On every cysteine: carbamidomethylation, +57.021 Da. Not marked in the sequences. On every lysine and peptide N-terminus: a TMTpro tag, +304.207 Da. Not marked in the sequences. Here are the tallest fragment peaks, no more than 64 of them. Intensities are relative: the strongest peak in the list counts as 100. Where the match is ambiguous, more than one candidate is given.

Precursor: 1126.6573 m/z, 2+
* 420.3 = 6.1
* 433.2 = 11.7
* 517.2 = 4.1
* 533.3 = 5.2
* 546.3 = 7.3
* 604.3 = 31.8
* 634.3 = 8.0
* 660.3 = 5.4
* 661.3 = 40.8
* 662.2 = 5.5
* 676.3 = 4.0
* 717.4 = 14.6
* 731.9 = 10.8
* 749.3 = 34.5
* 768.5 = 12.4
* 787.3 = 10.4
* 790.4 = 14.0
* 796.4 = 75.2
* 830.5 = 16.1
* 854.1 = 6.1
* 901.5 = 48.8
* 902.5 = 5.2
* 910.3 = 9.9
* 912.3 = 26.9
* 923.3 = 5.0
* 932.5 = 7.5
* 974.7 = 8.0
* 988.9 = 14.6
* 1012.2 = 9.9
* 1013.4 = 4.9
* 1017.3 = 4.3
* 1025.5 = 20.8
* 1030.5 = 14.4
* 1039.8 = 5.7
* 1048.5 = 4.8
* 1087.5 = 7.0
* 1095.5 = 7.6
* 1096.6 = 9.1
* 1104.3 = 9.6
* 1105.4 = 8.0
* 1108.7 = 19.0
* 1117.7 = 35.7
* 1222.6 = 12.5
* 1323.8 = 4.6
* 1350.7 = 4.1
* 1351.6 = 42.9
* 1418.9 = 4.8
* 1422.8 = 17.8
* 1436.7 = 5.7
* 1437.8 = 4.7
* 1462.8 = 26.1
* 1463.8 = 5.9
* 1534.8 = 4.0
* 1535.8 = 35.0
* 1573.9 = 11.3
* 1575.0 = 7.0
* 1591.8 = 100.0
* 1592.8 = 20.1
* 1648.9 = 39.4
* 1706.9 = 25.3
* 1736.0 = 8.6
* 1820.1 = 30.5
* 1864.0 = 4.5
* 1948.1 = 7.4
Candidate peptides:
  QLDEKEALISQLTR - very strong
PTMs: only the fixed ones
Theoretical neutral mass: 2251.3033 Da
Precursor mass error: -1.4 ppm
Explained intensity: 75%
Bonds covered: 11 of 13
Protein's organism: Homo sapiens
Residues whose order the peaks leave open: L12-R14
Fragment ions:
b1 433.2
y4 517.2
b2 546.3
y5 604.3
b3 661.3
b3 iso1 662.2
y6 717.4
y10²⁺ 731.9
b8²⁺ 768.5
y11-H2O²⁺ 787.3
b4 790.4
y11²⁺ 796.4
y7 830.5
y12²⁺ 854.1
y8 901.5
y8 iso1 902.5
y13²⁺ 910.3
b11²⁺ 932.5
y9 1030.5
parent-H2O²⁺ 1117.7
b5 1222.6
a6 1323.8
b6 1351.6
b7 1422.8
y10 1462.8
y10 iso1 1463.8
b8 1535.8
y11-H2O 1573.9
y11-H2O iso1 1575.0
y11 1591.8
y11 iso1 1592.8
b9 1648.9
y12 1706.9
b10 1736.0
y13 1820.1
b11 1864.0

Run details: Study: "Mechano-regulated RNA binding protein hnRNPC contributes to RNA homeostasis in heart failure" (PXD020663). organism=Homo sapiens. Enzyme used for proteolysis: trypsin. The instrument in this experiment was Orbitrap Fusion Lumos; ions were fragmented by CID. Expect fragment mass errors of up to 0.5 m/z.